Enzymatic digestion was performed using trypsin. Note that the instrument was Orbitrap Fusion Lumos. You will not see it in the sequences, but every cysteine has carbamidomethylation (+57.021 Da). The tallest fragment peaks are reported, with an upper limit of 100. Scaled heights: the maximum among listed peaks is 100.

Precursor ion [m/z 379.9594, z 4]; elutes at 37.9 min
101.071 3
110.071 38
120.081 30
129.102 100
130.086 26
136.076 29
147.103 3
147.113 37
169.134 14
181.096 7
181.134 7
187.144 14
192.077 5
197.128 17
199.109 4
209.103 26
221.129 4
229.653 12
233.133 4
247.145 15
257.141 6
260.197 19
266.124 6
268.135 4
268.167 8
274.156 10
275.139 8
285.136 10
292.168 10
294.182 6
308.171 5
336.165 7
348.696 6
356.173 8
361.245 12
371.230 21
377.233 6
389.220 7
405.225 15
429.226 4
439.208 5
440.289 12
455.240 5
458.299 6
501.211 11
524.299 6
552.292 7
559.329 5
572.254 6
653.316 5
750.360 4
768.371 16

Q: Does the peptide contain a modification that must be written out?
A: No.

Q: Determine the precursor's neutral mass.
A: 1515.808 Da, from (m/z − 1.00728) × 4.

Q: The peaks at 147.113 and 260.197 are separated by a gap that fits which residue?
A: Observed 113.084, residue mass 113.084, matched to leucine or isoleucine (L/I).

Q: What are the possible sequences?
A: KYPVAHFTDPTLK
Estimated confidence: firm, 99%

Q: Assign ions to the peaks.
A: 110.071 is immonium H; 120.081 is immonium F; 129.102 is y1-H2O; 130.086 is y1-NH3; 136.076 is immonium Y; 147.113 is y1; 169.134 is int(PV-CO); 181.096 is int(PT-H2O); 197.128 is int(PV); 199.109 is int(PT); 209.103 is int(AH); 229.653 is y4^2; 257.141 is int(HF-CO); 260.197 is y2; 268.167 is int(PVA); 274.156 is b2-H2O; 275.139 is b2-NH3; 285.136 is int(HF); 292.168 is b2; 308.171 is int(VAH); 348.696 is b6^2; 356.173 is int(AHF); 361.245 is y3; 389.220 is b3; 405.225 is int(PVAH); 440.289 is y4-H2O; 455.240 is int(VAHF); 458.299 is y4; 501.211 is int(HFTD); 552.292 is int(PVAHF); 559.329 is b5

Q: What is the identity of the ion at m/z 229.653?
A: The peak at m/z 229.653 is assigned to y4^2, which represents the last 4 residues (PTLK), charge 2+.

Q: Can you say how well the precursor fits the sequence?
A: Taking 379.9594 as the calculated m/z, the error equals 0.0 ppm.